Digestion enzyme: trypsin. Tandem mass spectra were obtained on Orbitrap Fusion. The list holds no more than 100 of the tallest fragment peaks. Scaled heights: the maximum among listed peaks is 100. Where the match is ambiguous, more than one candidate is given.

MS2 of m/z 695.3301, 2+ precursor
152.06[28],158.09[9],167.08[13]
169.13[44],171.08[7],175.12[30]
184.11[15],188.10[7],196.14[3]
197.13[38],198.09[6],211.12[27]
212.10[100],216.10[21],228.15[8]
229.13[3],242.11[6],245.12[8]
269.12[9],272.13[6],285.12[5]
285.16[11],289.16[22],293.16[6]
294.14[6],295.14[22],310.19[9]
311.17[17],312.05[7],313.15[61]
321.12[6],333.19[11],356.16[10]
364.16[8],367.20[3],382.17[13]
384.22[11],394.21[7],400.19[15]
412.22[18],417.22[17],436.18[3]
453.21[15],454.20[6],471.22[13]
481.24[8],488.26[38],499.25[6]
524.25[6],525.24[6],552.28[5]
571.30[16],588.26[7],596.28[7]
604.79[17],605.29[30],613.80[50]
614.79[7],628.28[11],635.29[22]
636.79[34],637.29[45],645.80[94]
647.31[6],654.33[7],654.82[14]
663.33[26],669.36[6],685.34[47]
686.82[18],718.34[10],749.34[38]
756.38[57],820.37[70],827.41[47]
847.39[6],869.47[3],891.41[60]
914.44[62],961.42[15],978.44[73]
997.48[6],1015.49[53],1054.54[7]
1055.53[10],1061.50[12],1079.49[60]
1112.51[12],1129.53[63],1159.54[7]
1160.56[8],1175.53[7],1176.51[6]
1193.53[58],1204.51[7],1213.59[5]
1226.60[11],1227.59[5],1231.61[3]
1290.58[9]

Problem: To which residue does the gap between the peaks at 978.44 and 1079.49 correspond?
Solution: Gap 101.05: threonine (T), residue mass 101.05.

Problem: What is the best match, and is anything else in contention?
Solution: VPNTSAANM[+15.9949]AQNR
Conf.: 0.99

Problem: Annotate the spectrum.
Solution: 158.09 -> y1-NH3, 169.13 -> a2, 175.12 -> y1, 184.11 -> internal PN-CO, 188.10 -> internal NT-CO, 197.13 -> b2, 198.09 -> internal NT-H2O, 212.10 -> internal PN, 216.10 -> internal NT, 272.13 -> y2-NH3, 289.16 -> y2, 293.16 -> b3-H2O, 294.14 -> b3-NH3, 295.14 -> internal PNT-H2O, 311.17 -> b3, 313.15 -> internal PNT, 384.22 -> a4, 394.21 -> b4-H2O, 412.22 -> b4, 417.22 -> y3, 471.22 -> internal PNTSA, 481.24 -> b5-H2O, 488.26 -> y4, 499.25 -> b5, 552.28 -> b6-H2O, 571.30 -> y5-CH4SO, 588.26 -> y11-H2O++, 613.80 -> y12-CH4SO++, 635.29 -> y5, 636.79 -> y12-H2O++, 637.29 -> y12-NH3++, 645.80 -> y12++, 663.33 -> precursor-CH4SO++, 685.34 -> y6-CH4SO, 686.82 -> precursor-NH3++, 749.34 -> y6, 756.38 -> y7-CH4SO, 820.37 -> y7, 827.41 -> y8-CH4SO, 891.41 -> y8, 914.44 -> y9-CH4SO, 961.42 -> y9-NH3, 978.44 -> y9, 1015.49 -> y10-CH4SO, 1079.49 -> y10, 1129.53 -> y11-CH4SO, 1175.53 -> y11-H2O, 1176.51 -> y11-NH3, 1193.53 -> y11, 1290.58 -> y12
Likely interfering peptide: ARVVNEAQGEASR (2+, m/z 693.86): 228.15 -> b2, 333.19 -> y3, 647.31 -> y6, 669.36 -> b6, 718.34 -> y7, 847.39 -> y8